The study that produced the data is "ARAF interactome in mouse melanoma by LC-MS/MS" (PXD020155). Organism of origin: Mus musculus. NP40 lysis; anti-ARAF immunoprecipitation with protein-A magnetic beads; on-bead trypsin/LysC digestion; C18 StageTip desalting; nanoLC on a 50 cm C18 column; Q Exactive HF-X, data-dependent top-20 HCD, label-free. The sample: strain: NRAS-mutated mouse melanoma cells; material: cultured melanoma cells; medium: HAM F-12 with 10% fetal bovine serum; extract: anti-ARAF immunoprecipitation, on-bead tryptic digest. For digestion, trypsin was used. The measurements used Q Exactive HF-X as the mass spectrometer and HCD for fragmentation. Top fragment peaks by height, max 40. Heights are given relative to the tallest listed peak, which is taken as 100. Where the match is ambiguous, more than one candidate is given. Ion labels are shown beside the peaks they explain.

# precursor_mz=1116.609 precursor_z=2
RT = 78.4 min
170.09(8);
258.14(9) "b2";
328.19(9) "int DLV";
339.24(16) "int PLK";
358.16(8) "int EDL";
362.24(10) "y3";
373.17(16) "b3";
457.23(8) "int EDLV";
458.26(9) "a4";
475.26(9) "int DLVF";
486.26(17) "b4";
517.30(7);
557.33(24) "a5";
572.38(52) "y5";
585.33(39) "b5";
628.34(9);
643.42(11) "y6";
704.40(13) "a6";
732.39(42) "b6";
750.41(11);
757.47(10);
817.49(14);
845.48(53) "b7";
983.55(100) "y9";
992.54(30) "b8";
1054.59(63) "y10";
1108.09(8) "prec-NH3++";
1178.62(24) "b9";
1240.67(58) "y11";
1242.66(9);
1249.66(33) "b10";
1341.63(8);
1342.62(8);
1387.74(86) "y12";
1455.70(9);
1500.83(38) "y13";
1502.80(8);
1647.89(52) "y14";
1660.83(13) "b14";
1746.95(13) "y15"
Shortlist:
* KEDLVFIFWAPENAPLKSK, 99%
PTMs: none
Chemical formula: C107H162N24O28
Calculated monoisotopic mass: 2231.1990 Da
Cleavages seen: 12 of 18
Source protein: Cofilin-1 (Cfl1, P18760)
Residues whose order the peaks leave open: K1-E2, P11-N13, P15-L16, K17-K19